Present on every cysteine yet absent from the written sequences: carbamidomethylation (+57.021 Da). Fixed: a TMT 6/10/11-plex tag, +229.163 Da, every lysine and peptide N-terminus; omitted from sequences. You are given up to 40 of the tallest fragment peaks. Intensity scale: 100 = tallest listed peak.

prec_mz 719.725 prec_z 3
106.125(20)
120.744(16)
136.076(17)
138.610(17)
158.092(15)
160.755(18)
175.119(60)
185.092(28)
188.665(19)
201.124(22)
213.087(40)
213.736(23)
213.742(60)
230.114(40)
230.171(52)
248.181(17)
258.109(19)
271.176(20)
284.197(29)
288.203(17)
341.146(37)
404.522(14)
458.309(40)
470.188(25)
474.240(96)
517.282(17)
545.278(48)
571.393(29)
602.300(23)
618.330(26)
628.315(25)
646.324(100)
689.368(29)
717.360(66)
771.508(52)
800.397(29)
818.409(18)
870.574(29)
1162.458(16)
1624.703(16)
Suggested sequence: EDATATPDQEVSILGILR [0.99]
Calculated monoisotopic mass: 2156.1528 Da
Intensity explained: 78%
Cleavages seen: 11 of 17
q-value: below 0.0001
Source protein: RE61424p (Dmel\CG1888, Q7JWH6)
Taxon: Drosophila melanogaster
Neutral mass: 2156.153 Da
Stretches of unproven order: E1-D2, P7-E10, S12-I13, G15-I16
Fragment assignments: 158.092 = y1-NH3, 175.119 = y1, 185.092 = PD-CO internal, 201.124 = SI internal, 213.087 = PD internal, 230.114 = QE-CO internal, 230.171 = whole tag, 258.109 = QE internal, 271.176 = y2-NH3, 284.197 = ILG internal, 288.203 = y2, 341.146 = PDQ internal, 458.309 = y4, 470.188 = PDQE internal, 474.240 = b2, 517.282 = a3, 545.278 = b3, 571.393 = y5, 618.330 = a4, 628.315 = b4-H2O, 646.324 = b4, 689.368 = a5, 717.360 = b5, 771.508 = y7, 800.397 = b6-H2O, 818.409 = b6, 870.574 = y8

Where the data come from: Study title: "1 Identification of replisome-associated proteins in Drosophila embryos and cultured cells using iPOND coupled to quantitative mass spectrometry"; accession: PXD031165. Material from Drosophila melanogaster was analysed. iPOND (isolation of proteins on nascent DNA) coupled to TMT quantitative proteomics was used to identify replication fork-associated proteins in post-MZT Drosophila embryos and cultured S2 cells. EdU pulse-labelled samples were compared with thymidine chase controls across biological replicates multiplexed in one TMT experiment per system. EdU pulse (about 10 min) or thymidine chase (30 min), formaldehyde fixation, click biotinylation, streptavidin capture; trypsin digestion, TMT10plex labelling, MudPIT LC-MS/MS on Exploris 480 (embryos) or Q Exactive HF (S2 cells), Proteome Discoverer search results. Conditions of this sample: material: whole embryos; time: 3-5 h after egg laying (post-MZT); extract: iPOND streptavidin pull-down of EdU-labelled nascent chromatin; multiplexed conditions: EdU pulse and thymidine chase replicates. Digest: trypsin. Fragmentation was done with HCD.